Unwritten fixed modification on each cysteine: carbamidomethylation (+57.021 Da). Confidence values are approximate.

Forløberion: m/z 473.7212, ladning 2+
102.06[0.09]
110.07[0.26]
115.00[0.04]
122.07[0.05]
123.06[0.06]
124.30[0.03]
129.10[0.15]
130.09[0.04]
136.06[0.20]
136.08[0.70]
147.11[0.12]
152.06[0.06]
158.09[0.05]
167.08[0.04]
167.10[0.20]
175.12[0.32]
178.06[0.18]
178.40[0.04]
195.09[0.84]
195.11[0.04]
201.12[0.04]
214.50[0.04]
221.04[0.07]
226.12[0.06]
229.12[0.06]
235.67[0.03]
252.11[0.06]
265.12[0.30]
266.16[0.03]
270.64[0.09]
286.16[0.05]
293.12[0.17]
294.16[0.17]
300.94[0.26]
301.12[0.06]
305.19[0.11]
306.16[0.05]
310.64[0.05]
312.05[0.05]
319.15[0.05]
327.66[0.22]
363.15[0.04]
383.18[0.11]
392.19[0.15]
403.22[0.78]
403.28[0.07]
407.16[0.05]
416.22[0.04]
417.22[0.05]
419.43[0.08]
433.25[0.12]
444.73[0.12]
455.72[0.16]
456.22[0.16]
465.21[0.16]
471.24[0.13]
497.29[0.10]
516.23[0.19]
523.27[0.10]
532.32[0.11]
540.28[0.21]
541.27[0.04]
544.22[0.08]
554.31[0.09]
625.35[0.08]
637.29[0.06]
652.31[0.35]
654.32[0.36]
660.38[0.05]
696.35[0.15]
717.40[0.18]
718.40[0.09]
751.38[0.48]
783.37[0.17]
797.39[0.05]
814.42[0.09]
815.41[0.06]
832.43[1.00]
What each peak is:
  175.12 y1 +R
  306.16 y2 +M
  403.22 y3 +P
  540.28 y4 +H
  270.64 y4^2
  654.32 y5 +N
  327.66 y5^2
  783.37 y6 +E
  392.19 y6^2
  293.12 b2 +YE
  407.16 b3 +N
  544.22 b4 +H
  158.09 y1-NH3
  637.29 y5-NH3
  319.15 y5-NH3^2
  383.18 y6-H2O^2
  265.12 a2
  516.23 a4
  465.21 p-NH3^2
  102.06 Imm-E
  110.07 Imm-H
  136.08 Imm-Y
Top hit: YENHPMR
Estimated probability: 99%
Modifications: none | Formula: C40H59N13O12S | Mass error: +16.0 ppm | Matched intensity: 39% | Cleavages seen: 6 of 6 | Residues whose order the peaks leave open: none

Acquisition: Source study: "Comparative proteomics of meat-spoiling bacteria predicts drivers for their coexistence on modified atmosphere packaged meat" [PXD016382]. Proteins were cut into peptides with trypsin. Spectra were recorded on Q Exactive HF-X using HCD fragmentation.